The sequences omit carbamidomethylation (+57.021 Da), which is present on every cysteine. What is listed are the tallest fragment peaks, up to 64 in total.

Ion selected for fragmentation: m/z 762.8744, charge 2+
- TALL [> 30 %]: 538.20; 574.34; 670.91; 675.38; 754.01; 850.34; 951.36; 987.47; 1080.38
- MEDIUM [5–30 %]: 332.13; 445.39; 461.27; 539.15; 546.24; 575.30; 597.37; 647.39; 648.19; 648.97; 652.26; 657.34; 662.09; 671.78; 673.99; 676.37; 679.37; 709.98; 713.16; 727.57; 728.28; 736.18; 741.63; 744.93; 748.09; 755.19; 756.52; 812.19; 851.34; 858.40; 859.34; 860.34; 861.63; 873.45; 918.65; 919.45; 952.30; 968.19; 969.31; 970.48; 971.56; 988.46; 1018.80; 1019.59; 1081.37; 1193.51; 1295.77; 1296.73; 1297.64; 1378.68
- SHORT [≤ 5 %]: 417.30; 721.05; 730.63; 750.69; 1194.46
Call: AIFIETPTNPM[Oxidation]M[Oxidation]K
Conf.: very high, 99%
Molecular formula: C67H109N15O21S2; Monoisotopic mass: 1523.7364 Da; Intensity explained: 71%; Backbone bonds with an ion: 9 of 12; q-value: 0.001
Explained peaks: 332.13 (b3); 417.30 (a4); 445.39 (b4); 538.20 (y4); 539.15 (y4+i); 546.24 (a5); 574.34 (b5); 575.30 (b5+i); 597.37 (y10^2); 647.39 (a6); 652.26 (y5); 657.34 (b6-18); 670.91 (y11^2); 675.38 (b6); 676.37 (b6+i); 727.57 (y12^2); 736.18 (y6-17); 754.01 (precursor-18^2); 850.34 (y7); 851.34 (y7+i); 873.45 (b8); 951.36 (y8); 952.30 (y8+i); 987.47 (b9); 988.46 (b9+i); 1080.38 (y9); 1081.37 (y9+i); 1193.51 (y10); 1194.46 (y10+i); 1378.68 (b12)

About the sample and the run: The specimen is from Eubacterium limosum. Sample details: strain: ATCC 8486; genome: CP019962.1; material: cells; treatment: gamma-butyrobetaine as growth substrate; dose: 50 mM; medium: defined anaerobic low salt medium. enzyme=trypsin. Mass spectrometer used: Orbitrap Fusion. The fragment scans are low resolution (about ±0.5 m/z).